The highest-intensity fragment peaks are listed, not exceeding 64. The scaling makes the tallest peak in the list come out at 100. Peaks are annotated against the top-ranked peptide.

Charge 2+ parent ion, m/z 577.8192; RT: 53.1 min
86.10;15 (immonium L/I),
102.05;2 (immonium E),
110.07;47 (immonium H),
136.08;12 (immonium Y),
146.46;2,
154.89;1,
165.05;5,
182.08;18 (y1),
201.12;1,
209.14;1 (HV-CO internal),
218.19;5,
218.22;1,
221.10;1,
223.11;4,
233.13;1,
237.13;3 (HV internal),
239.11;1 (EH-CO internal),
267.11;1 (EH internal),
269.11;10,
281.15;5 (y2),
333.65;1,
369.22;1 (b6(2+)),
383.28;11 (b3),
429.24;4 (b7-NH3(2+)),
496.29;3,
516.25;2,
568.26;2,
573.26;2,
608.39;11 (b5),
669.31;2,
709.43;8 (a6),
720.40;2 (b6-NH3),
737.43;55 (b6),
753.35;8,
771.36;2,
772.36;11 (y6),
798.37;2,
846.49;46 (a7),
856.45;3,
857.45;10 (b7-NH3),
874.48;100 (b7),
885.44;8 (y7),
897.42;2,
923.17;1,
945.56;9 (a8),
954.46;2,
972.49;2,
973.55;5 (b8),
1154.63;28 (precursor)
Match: RLLPQEHVY
Reliability: 0.99
Other contenders: none close
Mods: none
Protein: BBSome complex member BBS5 (BBS5, Q8N3I7)
Residues: 153-161
Neutral mass: 1153.624 Da
Order taken from the database: R1-L2, P4-Q5

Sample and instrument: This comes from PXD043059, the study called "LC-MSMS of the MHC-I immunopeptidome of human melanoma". This sample is of Homo sapiens origin. The sample: extract: MHC class I immunoprecipitated peptides. Data were acquired on peptides that had not been treated with a protease. Measurements were performed with orbitrap as the instrument.